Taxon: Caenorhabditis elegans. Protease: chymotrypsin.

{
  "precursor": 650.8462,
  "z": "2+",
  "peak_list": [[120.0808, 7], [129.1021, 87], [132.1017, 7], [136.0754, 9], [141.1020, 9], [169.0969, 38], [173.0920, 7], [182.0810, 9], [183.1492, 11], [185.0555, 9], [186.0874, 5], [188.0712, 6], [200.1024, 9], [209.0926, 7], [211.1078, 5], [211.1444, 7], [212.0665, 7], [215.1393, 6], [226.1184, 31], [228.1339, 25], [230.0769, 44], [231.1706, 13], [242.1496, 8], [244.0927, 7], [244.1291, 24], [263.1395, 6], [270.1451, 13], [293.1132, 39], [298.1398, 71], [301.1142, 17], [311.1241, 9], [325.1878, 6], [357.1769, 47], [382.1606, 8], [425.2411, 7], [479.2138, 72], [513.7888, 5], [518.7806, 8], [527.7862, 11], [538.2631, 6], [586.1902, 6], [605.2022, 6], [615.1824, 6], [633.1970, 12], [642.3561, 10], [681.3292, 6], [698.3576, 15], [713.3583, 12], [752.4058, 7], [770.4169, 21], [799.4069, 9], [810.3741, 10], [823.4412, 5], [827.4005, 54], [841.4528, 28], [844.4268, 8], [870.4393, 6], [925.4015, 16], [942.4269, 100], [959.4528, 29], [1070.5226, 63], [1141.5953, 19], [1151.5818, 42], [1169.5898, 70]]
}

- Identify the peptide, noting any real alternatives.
  DNAQRLEDKVL
Conf.: very high
Lower-ranked matches: none

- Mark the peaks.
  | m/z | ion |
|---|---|
| 942.43 | b8 |
| 1169.59 | b10 |
| 1070.52 | b9 |
| 827.40 | b7 |
| 230.08 | b2 |
| 1151.58 | b10-H2O |
| 1141.60 | a10 |
| 301.11 | b3 |
| 925.40 | b8-NH3 |
| 698.36 | b6 |
| 231.17 | y2 |
| 810.37 | b7-NH3 |
| 799.41 | a7 |
| 212.07 | b2-H2O |
| 132.10 | y1 |
| 681.33 | b6-NH3 |

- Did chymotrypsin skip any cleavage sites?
  The peptide has 1, after L6.

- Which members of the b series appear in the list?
  b2, b3, b6, b7, b8, b9 and b10.